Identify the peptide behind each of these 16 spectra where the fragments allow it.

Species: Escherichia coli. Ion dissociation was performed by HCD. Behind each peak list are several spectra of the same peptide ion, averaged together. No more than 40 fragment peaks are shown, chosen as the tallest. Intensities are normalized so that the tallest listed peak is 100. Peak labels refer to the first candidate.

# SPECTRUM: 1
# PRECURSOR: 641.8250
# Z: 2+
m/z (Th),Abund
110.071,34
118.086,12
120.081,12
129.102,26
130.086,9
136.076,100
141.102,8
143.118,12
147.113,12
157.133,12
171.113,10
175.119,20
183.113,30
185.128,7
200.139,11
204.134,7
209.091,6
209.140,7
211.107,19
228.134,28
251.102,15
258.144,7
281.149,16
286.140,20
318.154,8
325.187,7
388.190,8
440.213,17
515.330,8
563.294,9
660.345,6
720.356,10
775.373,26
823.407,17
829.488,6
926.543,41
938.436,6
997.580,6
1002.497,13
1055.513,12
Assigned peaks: y1 118.086; y2 281.149; y6 720.356; y9 1055.513; b2 228.134; b3 325.187; b5 563.294; b6 660.345; b9 1002.497; b2-NH3 211.107; a2 200.139; internal-PNID 440.213; H immonium 110.071; Y immonium 136.076
Likeliest peptide: LNPTHPNIDYV
Reliability: confident
Monoisotopic mass: 1281.6354 Da; Bond coverage: 6 of 10; Stretches of unproven order: L1-N2, T4-H5, N7-D9

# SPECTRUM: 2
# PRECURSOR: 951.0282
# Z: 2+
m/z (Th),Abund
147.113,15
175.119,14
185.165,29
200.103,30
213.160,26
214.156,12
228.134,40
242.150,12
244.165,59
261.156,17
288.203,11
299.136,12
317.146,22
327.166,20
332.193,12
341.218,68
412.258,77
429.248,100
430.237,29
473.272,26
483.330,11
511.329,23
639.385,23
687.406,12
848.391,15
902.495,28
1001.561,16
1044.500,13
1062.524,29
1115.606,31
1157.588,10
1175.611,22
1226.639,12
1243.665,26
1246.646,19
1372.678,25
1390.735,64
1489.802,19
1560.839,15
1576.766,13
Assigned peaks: y1 147.113; y2 244.165; y4 473.272; y6 687.406; y8 902.495; y9 1001.561; y10 1115.606; y11 1243.665; y12 1390.735; y13 1489.802; y14 1560.839; b2 213.160; b3 341.218; b4 412.258; b5 511.329; y11-NH3 1226.639; a2 185.165; a5 483.330; internal-QA 200.103; internal-VQ 228.134; internal-NTT-H2O 299.136; internal-NTT 317.146; internal-TQP 327.166; internal-NTTI 430.237
Likeliest peptide: LVQAVFQNVNTTITQPK
Reliability: confident
Monoisotopic mass: 1900.0418 Da; Bond coverage: 12 of 16; Stretches of unproven order: L1-V2, N10-T11, T12-I13, T14-Q15

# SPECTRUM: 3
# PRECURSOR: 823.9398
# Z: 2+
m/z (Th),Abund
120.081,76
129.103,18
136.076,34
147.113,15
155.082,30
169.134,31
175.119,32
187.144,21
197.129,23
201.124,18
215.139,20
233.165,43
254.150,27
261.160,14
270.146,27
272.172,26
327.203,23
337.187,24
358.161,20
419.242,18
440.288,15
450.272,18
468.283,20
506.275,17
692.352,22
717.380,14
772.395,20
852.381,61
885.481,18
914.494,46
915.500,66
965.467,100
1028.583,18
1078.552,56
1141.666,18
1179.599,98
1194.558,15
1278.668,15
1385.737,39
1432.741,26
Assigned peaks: y1 175.119; y2 272.172; y3 419.242; y4 506.275; y5 692.352; y6 852.381; y7 965.467; y8 1078.552; y9 1179.599; y10 1278.668; y12 1432.741; b2 215.139; b5 468.283; b2-H2O 197.129; b3-H2O 254.150; b5-H2O 450.272; a2 187.144; a5 440.288; internal-GP 155.082; internal-VT 201.124; F immonium 120.081
Likeliest peptide: LTGPVTILC(cam)WSFPR
Reliability: confident
Monoisotopic mass: 1645.8650 Da; Bond coverage: 11 of 13; Stretches of unproven order: L1-T2, G3-P4

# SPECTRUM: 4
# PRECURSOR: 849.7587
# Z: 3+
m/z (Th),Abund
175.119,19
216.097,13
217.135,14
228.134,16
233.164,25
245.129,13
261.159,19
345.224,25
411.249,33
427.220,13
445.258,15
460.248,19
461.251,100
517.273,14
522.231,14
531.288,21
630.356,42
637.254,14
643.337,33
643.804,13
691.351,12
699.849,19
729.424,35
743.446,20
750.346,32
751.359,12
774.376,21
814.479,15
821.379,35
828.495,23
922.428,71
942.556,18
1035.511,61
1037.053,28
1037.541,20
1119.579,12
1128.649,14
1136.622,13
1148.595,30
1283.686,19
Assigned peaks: y1 175.119; y4 522.231; y5 637.254; y6 750.346; y7 821.379; y8 922.428; y9 1035.511; y10 1148.595; b11++ 643.804; y6 13C 751.359
Likeliest peptide: LN(deam)QVC(cam)AKDPQMLLITAIDDTMR
Reliability: probable
Monoisotopic mass: 2546.2543 Da; Bond coverage: 9 of 21; Stretches of unproven order: L1-M11, D19-M21

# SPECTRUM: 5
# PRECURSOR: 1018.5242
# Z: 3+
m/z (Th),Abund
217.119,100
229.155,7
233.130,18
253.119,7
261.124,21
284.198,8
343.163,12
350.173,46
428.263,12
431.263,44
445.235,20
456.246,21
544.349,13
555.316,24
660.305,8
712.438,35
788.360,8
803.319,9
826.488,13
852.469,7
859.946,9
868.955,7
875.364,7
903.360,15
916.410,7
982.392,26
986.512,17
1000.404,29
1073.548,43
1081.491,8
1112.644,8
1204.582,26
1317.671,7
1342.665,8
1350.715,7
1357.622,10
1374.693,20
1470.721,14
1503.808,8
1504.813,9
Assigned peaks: y5 431.263; y6 544.349; y8 712.438; y9 826.488; y11 1073.548; y12 1204.582; y13 1317.671; y14 1374.693; b12 1350.715; b16++ 868.955; b16-H2O++ 859.946; internal-LGL 284.198; internal-NID 343.163
Likeliest peptide: MGQQTLLLTHNIDTLGLMSC(cam)NPAIGGIGK
Reliability: probable
Monoisotopic mass: 3052.5508 Da; Bond coverage: 9 of 28; Stretches of unproven order: M1-I12, D13-L15, S19-C20, P22-A23, G25-K29

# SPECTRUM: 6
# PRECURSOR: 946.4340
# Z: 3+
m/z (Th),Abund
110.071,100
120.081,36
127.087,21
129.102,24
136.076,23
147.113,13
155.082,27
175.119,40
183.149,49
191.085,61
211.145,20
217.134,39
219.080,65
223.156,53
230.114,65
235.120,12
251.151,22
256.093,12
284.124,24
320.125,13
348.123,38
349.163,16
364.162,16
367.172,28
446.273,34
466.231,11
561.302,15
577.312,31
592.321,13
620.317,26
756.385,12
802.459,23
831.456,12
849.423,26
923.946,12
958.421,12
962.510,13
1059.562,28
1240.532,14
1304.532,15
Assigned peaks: y2 230.114; y3 367.172; y5 577.312; y8 849.423; y9 962.510; y10 1059.562; b2 219.080; b3 348.123; b11 1304.532; y3-H2O 349.163; b2-CH4SO 155.082; b3-CH4SO 284.124; b11-CH4SO 1240.532; a2 191.085; a3 320.125; internal-PL-CO 183.149; internal-PL 211.145; internal-LH-CO 223.156; internal-HP 235.120; internal-LH 251.151; internal-PEH 364.162; H immonium 110.071; F immonium 120.081; Y immonium 136.076
Likeliest peptide: M(ox)AEGPFPEHYEPFETPLGTNPLHPN
Reliability: probable
Monoisotopic mass: 2836.2803 Da; Bond coverage: 9 of 24; Stretches of unproven order: M1-A2, G4-E11, P12-T15, G18-N20, P21-L22, P24-N25

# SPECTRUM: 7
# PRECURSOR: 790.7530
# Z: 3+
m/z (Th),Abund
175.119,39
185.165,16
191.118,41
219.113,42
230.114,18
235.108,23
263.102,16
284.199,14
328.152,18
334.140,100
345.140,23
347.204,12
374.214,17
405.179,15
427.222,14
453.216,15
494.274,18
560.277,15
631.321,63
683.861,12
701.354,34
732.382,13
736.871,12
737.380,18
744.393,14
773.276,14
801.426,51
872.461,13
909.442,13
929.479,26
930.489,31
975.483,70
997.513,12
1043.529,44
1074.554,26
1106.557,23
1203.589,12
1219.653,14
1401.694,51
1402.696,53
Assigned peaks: y1 175.119; y4 374.214; y6 560.277; y7 631.321; y8 744.393; y9 801.426; y10 872.461; y11 929.479; y12 1043.529; b8 930.489; a3 334.140
Likeliest peptide: METKDLIVIGGGINGAGIAADAAGR
Reliability: probable
Monoisotopic mass: 2369.2373 Da; Bond coverage: 10 of 24; Stretches of unproven order: M1-V8, I9-I13, A20-D21, A22-G24

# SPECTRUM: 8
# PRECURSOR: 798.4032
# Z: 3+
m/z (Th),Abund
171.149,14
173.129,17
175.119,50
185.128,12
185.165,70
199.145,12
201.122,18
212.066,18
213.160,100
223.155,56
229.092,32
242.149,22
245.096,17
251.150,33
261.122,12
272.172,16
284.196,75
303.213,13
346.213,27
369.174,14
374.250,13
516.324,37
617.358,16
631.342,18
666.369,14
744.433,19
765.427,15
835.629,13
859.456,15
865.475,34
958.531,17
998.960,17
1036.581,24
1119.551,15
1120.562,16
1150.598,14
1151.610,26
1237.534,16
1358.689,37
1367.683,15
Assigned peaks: y1 175.119; y2 303.213; y3 374.250; y5 516.324; y6 631.342; y7 744.433; y8 859.456; y9 958.531; y18++ 998.960; b2 213.160; b3 284.196; a2 185.165; internal-AI 185.128; internal-AIG 242.149
Likeliest peptide: LVAIGC(cam)FC(cam)IGTN(deam)QVDLDAAAKR
Reliability: confident
Monoisotopic mass: 2392.1879 Da; Bond coverage: 11 of 21; Stretches of unproven order: L1-V2, G5-Q13

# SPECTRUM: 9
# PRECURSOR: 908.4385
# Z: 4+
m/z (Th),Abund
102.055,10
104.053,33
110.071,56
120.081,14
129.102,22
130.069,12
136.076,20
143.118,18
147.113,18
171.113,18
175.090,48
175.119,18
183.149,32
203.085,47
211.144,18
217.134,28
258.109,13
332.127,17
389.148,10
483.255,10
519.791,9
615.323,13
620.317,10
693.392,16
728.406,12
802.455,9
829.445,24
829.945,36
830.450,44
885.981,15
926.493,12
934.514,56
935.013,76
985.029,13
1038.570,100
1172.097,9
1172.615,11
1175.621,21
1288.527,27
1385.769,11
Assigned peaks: y1 175.119; y6 615.323; y7 728.406; y10 1038.570; y10++ 519.791; y11 1175.621; y13 1385.769; y13++ 693.392; y16++ 829.945; y18++ 935.013; y22++ 1172.097; b2 203.085; b3 332.127; b4 389.148; b11 1288.527; y18-NH3++ 926.493; a2 175.090; internal-LG-CO 143.118; internal-LG 171.113; internal-PL-CO 183.149; internal-PL 211.144; internal-AEG 258.109; E immonium 102.055; M immonium 104.053; H immonium 110.071; F immonium 120.081; Y immonium 136.076; y16++ 13C 830.450; y22++ 13C 1172.615
Likeliest peptide: MAEGPFPEHYEPFETPLGTN(deam)PLHPNVISNPAAR
Reliability: probable
Monoisotopic mass: 3629.7249 Da; Bond coverage: 12 of 32; Stretches of unproven order: M1-A2, P5-E11, P12-T15, P16-L17, G18-N20, P21-L22, P24-V26, S28-A32

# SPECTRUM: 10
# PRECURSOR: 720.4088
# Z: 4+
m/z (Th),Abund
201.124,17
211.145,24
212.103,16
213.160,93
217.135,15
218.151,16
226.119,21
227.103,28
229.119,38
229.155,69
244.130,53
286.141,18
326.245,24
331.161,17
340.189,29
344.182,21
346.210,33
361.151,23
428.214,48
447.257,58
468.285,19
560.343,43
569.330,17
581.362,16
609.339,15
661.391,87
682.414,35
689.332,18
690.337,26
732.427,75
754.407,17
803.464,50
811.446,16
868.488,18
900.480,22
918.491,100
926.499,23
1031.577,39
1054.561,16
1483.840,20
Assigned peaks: y2 218.151; y4 346.210; y5 447.257; y6 560.343; y7 661.391; y8 732.427; y9 803.464; y10 918.491; y11 1031.577; y15 1483.840; b2 213.160; b3 326.245; b6 569.330; b7 682.414; b16++ 811.446; y2-NH3 201.124; y10-H2O 900.480; internal-AAT-H2O 226.119; internal-PE 227.103; internal-ID 229.119; internal-AAT 244.130; internal-DGL 286.141; internal-PEL 340.189; internal-KPEL 468.285
Likeliest peptide: LVLADGLIDASAQKPELIIDAATLTGAAK
Reliability: confident
Monoisotopic mass: 2877.6063 Da; Bond coverage: 15 of 28; Stretches of unproven order: L1-V2, A4-G6, I8-K14, P15-E16, G26-A27, A28-K29

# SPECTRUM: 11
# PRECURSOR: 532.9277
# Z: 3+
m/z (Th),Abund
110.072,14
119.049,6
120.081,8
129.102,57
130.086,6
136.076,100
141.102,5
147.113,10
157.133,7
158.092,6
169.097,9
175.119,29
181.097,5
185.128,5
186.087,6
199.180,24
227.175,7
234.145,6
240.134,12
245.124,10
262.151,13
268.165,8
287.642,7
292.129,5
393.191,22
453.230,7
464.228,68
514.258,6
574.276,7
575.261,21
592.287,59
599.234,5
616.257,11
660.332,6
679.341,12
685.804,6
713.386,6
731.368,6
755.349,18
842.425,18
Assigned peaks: y1 175.119; y2 262.151; y3 393.191; y4 464.228; y5 592.287; y6 755.349; y11++ 685.804; b2 227.175; b6 713.386; b7 842.425; y1-NH3 158.092; y2-NH3 245.124; y5-H2O 574.276; y5-NH3 575.261; y5-H2O++ 287.642; a2 199.180; internal-YQ 292.129; Y immonium 136.076
Likeliest peptide: LLKDENEYQAMSR
Reliability: confident
Monoisotopic mass: 1595.7614 Da; Bond coverage: 8 of 12; Stretches of unproven order: K3-N6

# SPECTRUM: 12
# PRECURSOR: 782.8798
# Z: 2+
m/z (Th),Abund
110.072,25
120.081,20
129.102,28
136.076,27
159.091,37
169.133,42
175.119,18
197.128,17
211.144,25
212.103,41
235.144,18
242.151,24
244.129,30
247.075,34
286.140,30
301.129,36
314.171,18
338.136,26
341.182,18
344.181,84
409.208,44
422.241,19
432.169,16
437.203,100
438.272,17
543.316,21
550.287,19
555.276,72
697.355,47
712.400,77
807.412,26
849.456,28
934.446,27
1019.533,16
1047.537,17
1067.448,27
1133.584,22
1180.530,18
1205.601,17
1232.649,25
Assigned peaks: y8 934.446; y9 1047.537; y11 1205.601; b2 247.075; y1-H2O 129.102
Likeliest peptide: MDISALNTTNDIEK
Reliability: probable
Monoisotopic mass: 1563.7450 Da; Bond coverage: 4 of 13; Stretches of unproven order: M1-D2, S4-A5, N7-K14

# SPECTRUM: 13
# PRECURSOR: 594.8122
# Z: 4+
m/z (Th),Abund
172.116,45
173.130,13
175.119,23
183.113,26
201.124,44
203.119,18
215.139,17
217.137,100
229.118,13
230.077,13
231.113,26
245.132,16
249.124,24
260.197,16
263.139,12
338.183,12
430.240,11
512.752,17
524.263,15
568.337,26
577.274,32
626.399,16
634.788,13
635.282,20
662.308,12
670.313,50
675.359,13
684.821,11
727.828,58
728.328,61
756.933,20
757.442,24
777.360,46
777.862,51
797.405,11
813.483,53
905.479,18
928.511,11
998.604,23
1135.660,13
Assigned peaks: y2 260.197; y8 813.483; y10 998.604; y11 1135.660; y11++ 568.337; y14++ 756.933; y17++ 928.511; b2 245.132; a2 217.137; y14++ 13C 757.442
Likeliest peptide: MIEFDN(deam)LTYLHGKPQGTGLLK
Reliability: probable
Monoisotopic mass: 2375.2195 Da; Bond coverage: 7 of 20; Stretches of unproven order: M1-I2, E3-F4, D5-L7, T8-L10, G12-K13, P14-L19, L20-K21

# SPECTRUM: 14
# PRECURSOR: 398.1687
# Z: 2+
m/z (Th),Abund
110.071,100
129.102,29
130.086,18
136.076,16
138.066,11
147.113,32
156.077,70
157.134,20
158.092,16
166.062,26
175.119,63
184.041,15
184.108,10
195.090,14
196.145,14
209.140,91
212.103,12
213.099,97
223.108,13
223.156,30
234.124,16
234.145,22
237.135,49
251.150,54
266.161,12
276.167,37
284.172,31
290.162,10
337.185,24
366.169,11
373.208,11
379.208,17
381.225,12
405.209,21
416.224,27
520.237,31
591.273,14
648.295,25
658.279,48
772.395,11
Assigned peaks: y1 175.119; y2 276.167; y3 405.209; y4 520.237; y5 591.273; y6 648.295; y1-NH3 158.092; b3-CH4SO 212.103; precursor-CH4SO++ 366.169
Likeliest peptide: M(ox)GADETR
Reliability: confident
Monoisotopic mass: 794.3229 Da; Bond coverage: 6 of 6; Stretches of unproven order: none

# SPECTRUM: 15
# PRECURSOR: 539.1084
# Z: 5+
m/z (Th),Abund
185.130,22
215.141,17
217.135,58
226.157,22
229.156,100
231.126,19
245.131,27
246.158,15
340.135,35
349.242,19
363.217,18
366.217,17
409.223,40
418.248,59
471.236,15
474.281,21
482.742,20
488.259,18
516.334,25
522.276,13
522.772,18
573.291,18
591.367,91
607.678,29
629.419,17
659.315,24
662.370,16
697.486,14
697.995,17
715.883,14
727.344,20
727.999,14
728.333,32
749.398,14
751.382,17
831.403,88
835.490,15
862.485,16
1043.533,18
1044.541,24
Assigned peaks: y4 474.281; y15++ 862.485; y16+++ 607.678; b4 516.334; b5 629.419; y2-NH3 229.156
Likeliest peptide: LRFVLNQPANARPKEIEQLPMVK
Reliability: possible

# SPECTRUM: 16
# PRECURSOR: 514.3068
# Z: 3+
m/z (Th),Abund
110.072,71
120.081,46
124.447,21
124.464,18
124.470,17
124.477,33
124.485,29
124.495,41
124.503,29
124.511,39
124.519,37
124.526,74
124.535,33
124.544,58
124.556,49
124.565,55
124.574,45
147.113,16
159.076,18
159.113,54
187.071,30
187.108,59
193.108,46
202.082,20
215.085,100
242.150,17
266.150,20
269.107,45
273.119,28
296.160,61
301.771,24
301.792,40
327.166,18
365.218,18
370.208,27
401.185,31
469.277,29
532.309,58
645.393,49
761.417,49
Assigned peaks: y1 147.113; y5 532.309; y6 645.393; b2 242.150; b3 370.208; b4 469.277
Likeliest peptide: LQQVISNLLSNAIK
Reliability: probable
Monoisotopic mass: 1539.8984 Da; Bond coverage: 6 of 13; Stretches of unproven order: L1-Q2, I5-L8, S10-I13